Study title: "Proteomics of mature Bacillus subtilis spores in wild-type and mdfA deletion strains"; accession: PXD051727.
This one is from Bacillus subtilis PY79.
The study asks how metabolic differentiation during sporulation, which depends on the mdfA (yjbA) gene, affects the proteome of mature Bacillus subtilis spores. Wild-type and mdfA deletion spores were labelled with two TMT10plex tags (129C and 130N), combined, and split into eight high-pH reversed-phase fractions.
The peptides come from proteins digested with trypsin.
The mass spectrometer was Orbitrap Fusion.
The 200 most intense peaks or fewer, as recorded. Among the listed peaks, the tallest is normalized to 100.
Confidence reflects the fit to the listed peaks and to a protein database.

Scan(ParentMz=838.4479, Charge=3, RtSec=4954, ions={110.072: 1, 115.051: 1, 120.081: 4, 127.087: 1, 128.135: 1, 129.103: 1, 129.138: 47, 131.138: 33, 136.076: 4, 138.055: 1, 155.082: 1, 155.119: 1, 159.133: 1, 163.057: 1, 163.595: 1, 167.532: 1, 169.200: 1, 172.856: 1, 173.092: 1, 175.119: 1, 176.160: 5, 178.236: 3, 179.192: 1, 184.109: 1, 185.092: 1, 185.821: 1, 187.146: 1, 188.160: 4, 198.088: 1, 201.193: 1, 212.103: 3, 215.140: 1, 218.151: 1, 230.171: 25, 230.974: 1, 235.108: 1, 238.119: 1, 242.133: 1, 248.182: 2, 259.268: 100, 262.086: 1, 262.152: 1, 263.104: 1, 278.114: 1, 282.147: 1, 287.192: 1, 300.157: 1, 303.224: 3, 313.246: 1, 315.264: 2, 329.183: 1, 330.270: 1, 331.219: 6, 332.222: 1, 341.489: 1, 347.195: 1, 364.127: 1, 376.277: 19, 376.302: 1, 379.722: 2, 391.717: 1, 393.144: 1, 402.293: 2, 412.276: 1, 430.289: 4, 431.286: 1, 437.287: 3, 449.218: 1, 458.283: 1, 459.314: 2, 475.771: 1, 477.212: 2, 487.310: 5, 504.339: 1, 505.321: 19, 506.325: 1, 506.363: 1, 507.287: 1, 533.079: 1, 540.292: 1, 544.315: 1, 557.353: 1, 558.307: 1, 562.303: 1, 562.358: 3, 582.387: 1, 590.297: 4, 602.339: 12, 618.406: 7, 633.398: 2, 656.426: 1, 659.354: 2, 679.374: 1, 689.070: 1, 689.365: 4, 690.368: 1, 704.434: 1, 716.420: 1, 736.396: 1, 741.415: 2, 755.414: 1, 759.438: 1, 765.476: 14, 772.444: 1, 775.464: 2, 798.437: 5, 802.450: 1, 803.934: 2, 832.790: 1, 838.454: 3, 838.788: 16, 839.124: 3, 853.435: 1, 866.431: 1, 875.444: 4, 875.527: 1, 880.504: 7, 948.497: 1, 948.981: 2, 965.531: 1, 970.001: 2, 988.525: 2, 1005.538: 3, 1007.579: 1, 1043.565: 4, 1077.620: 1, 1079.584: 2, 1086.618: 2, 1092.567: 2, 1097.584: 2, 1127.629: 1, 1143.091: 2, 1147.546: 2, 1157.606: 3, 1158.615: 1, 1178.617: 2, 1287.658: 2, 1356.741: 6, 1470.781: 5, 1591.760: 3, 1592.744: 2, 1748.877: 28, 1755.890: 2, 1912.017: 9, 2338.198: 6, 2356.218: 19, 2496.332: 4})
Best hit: [TMT6plex]-TVGN[Deamidated]RGPTTLENYDFLEK[TMT6plex]
Confidence: 0.98
Runners-up: -
Chemical formula: C106[13C]8H179N25[15N]2O36
Intensity explained: 50%
Protein: Catalase X (katX, P94377)
Residues: 51-68
Observed mass: 2512.322 Da
Order taken from the database: G6-T8, T9-E11
Peak assignments: 120.081 imm. F, 128.135 tag reporter, 129.138 tag reporter, 131.138 tag reporter, 136.076 imm. Y, 230.171 whole tag, 282.147 int PTT-H2O, 300.157 int PTT, 303.224 a1, 331.219 b1, 332.222 b1+i, 376.277 y1, 379.722 b5²⁺, 393.144 int NYD, 402.293 a2, 412.276 b2-H2O, 430.289 b2, 459.314 a3, 487.310 b3, 505.321 y2, 506.325 y2+i, 507.287 b8²⁺, 602.339 b4, 618.406 y3, 741.415 b5-NH3, 765.476 y4, 798.437 b6-NH3, 838.454 prec³⁺, 866.431 b14-NH3²⁺, 880.504 y5, 1043.565 y6, 1097.584 b9-NH3, 1157.606 y7, 1158.615 y7+i, 1356.741 b11, 1470.781 b12, 1748.877 b14, 1912.017 y14